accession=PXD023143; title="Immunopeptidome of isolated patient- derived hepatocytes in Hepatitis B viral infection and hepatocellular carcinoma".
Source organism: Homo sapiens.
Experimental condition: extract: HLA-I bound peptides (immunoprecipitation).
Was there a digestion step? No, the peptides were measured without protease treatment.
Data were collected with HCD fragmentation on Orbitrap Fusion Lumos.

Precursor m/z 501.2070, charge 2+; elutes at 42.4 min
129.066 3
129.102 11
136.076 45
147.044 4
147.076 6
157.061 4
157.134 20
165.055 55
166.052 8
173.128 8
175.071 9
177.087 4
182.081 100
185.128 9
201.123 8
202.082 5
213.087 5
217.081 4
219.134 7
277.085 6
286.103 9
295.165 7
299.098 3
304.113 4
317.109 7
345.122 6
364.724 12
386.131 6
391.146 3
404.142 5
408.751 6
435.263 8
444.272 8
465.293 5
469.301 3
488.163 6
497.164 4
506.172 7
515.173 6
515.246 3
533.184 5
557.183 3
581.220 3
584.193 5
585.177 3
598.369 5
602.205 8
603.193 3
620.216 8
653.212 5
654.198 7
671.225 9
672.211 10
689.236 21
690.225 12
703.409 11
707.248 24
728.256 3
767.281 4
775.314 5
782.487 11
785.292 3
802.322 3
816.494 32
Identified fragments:
y1 182.08
immonium Y 136.08
b7 707.25
b7-H2O 689.24
b7-NH3 690.23
b3-H2O 286.10
b2 175.07
int(SL) 201.12
b6 620.22
b6-H2O 602.21
int(SL-CO) 173.13
int(SDN) 317.11
y2 295.17
b5 506.17
a2 147.08
b5-H2O 488.16
int(SDNS) 404.14
int(NS) 202.08
b3 304.11
int(SE) 217.08
b2-H2O 157.06
b6-NH3 603.19
b8-H2O 802.32
b4 391.15
int(SDN-H2O) 299.10
Rank 1: SSESDNSLY
Match confidence: confident, 99%
Molecular formula: C40H60N10O20
Precursor error: +0.9 ppm
Matched intensity: 50%
Bonds covered: 7 of 8
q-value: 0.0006
Taxon: Homo sapiens